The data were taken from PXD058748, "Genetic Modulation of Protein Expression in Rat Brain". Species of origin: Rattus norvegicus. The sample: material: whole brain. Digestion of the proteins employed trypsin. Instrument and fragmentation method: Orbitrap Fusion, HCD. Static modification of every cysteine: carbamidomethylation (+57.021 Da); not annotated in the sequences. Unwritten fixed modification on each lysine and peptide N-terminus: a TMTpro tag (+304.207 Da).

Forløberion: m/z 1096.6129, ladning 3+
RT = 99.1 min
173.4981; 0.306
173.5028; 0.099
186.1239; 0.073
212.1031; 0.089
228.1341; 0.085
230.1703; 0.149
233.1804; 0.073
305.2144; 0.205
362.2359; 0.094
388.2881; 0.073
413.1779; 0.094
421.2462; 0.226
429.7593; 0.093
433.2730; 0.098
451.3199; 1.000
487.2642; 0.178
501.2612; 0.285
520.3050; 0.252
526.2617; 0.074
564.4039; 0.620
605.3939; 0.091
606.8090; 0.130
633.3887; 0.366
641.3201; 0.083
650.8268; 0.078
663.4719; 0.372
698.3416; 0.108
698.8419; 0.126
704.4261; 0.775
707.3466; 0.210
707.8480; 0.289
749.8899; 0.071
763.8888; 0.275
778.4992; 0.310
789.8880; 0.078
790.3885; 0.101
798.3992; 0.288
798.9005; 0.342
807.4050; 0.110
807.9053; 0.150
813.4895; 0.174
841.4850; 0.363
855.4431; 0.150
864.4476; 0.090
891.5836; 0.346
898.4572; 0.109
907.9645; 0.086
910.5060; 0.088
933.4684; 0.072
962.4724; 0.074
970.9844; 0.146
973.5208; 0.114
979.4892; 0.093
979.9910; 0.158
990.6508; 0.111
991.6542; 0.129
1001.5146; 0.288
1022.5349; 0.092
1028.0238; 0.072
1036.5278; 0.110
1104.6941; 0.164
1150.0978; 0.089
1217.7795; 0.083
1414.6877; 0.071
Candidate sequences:
1) GASIAHCPNSNLSLSSGLLNVLDVLK, probability 0.99
Molecular formula: C131[13C]14H245N35[15N]4O44S; Monoisotopic mass: 3286.8204 Da; Precursor error: -1.1 ppm; Share of listed intensity explained: 80%; Cleavages seen: 20 of 25; Measured neutral mass: 3286.817 Da; Order taken from the database: P8-N9, S10-N11, L14-G17
Peaks accounted for: 451.32 [y1]; 564.40 [y2]; 663.47 [y3]; 778.50 [y4]; 891.58 [y5]; 990.65 [y6]; 1104.69 [y7]; 1217.78 [y8]; 362.24 [b1]; 433.27 [b2]; 520.31 [b3]; 633.39 [b4]; 704.43 [b5]; 841.49 [b6]; 421.25 [b6^2+]; 1001.51 [b7]; 501.26 [b7^2+]; 606.81 [b9^2+]; 707.35 [b11^2+]; 763.89 [b12^2+]; 807.41 [b13^2+]; 979.49 [b17^2+]; 641.32 [b10-H2O^2+]; 698.34 [b11-H2O^2+]; 798.40 [b13-H2O^2+]; 898.46 [b15-H2O^2+]; 970.98 [b17-NH3^2+]; 605.39 [a4]; 813.49 [a6]; 973.52 [a7]; 212.10 [internal PN]; 228.13 [internal NL]; 413.18 [internal PNSN]; 526.26 [internal PNSNL]; 305.21 [intact tag]; 698.84 [b11-H2O^2+ 13C]; 707.85 [b11^2+ 13C]; 798.90 [b13-H2O^2+ 13C]; 807.91 [b13^2+ 13C]; 979.99 [b17^2+ 13C]; 991.65 [y6 13C]